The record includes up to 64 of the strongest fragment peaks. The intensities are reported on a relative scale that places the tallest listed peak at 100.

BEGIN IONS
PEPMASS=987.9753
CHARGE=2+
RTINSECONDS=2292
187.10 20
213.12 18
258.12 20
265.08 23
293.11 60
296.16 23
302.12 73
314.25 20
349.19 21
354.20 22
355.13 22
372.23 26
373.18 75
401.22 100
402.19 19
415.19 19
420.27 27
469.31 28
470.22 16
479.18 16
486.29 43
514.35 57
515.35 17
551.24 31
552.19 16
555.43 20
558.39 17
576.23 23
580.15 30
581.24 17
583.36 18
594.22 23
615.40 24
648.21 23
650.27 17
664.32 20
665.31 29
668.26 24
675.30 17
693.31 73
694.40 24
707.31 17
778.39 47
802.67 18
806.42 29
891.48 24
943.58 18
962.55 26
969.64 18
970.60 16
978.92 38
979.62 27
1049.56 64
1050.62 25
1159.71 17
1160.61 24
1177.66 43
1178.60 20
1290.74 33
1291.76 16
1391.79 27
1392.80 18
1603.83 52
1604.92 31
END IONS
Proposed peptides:
#1 QENPDTLQSALNIMASDK (prob. 99%)
Modified residues: none
Formula: C81H135N23O32S
Precursor error: -0.2 ppm
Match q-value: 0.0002
Observed mass: 1973.936 Da
Fragment assignments: 258.12 [b2], 349.19 [y3], 354.20 [b3-H2O], 372.23 [b3], 420.27 [y4], 469.31 [b4], 551.24 [y5], 664.32 [y6], 668.26 [b6-NH3], 778.39 [y7], 802.67 [y15++], 891.48 [y8], 962.55 [y9], 978.92 [p-H2O++], 1049.56 [y10], 1050.62 [y10 isotope], 1159.71 [y11-H2O], 1160.61 [y11-NH3], 1177.66 [y11], 1178.60 [y11 isotope], 1290.74 [y12], 1291.76 [y12 isotope], 1391.79 [y13], 1392.80 [y13 isotope], 1603.83 [y15], 1604.92 [y15 isotope]

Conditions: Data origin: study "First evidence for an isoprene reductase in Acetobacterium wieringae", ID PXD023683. Sample details: organism: enrichment culture (Acetobacterium wieringae and Comamonas sp.); material: cells; medium: H2/bicarbonate minimal medium; treatment: isoprene; time: 10 days. Digestion enzyme: trypsin. MS/MS on Orbitrap Fusion Lumos, fragmentation by HCD. Fragment tolerance: 0.5 m/z.